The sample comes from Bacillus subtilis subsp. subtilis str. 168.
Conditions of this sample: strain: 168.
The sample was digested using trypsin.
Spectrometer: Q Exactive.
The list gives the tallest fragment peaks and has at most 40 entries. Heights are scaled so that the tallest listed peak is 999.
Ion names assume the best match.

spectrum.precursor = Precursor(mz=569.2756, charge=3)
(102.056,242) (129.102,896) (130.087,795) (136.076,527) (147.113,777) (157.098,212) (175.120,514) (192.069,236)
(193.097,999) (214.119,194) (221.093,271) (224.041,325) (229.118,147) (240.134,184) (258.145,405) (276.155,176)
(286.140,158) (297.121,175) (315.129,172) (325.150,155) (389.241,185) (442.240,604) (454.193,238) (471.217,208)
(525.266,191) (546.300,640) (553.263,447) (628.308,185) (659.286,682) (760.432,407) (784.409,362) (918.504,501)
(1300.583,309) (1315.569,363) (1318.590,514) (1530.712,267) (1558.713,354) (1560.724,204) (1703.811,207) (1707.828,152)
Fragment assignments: imm E = 102.056, y1-H2O = 129.102, y1-NH3 = 130.087, y1 = 147.113, y2-H2O = 258.145, y2 = 276.155, internal AVD = 286.140, y3 = 389.241, b4 = 442.240, b6 = 628.308, b11 2+ = 659.286, b7 = 784.409
What it could be:
1) RAVDADRAW[Dioxidation]EDLEK 0.35